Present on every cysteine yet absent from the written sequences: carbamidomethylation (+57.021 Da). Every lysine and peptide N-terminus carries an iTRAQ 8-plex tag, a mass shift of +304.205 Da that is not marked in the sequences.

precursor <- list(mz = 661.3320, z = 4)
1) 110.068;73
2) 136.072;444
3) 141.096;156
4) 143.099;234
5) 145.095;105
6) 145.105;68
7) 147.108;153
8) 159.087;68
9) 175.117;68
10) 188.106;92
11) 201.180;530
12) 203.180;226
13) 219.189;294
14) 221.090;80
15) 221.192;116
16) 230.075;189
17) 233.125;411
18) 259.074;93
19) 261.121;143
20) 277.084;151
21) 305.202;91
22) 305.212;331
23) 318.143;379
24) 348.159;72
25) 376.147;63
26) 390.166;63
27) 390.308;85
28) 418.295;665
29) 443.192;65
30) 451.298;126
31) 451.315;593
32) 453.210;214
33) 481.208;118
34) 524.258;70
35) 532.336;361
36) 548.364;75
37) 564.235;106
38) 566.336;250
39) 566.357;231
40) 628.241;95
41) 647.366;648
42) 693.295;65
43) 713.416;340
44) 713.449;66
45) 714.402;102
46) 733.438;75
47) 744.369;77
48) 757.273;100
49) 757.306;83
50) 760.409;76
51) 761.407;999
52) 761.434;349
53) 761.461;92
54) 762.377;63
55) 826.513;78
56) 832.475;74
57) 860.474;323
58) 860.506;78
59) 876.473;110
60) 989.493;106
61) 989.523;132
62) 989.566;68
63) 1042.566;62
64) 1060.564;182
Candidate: INDNVEAPYGYM[Oxidation]ELFDK
Estimated confidence: probable
Lower-ranked matches: INDNVEAPYGYMELYDK [outside chance]
Formula: C105[13C]14H180N26[15N]2O37S
Calculated monoisotopic mass: 2641.3195 Da
Share of listed intensity explained: 55%
Order not fixed by the main ion series: P8-E13
Fragment matches, taking the likeliest candidate: y1 = 451.315; y2 = 566.336; y3 = 713.416; y4 = 826.513; b1 = 418.295; b2 = 532.336; b3 = 647.366; b4 = 761.407; b5 = 860.474; b6 = 989.523; b7 = 1060.564; y14-H2O++ = 989.493; b4-NH3 = 744.369; b7-H2O = 1042.566; a1 = 390.308; a5 = 832.475; internal YG = 221.090; internal ND = 230.075; internal M[Oxidation]E-H2O = 259.074; internal PY = 261.121; internal M[Oxidation]E = 277.084; internal PYG = 318.143; internal M[Oxidation]EL = 390.166; internal PYGY = 481.208; internal PYGYM[Oxidation] = 628.241; tag ion = 305.212

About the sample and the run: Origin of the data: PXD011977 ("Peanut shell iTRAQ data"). This one is from Arachis hypogaea. Sample details: run type: fraction series; material: shell; extract: high-pH reversed-phase peptide fraction; itraq channels: mixed treatment conditions. Enzyme used for proteolysis: trypsin. MS instrument: TripleTOF 5600.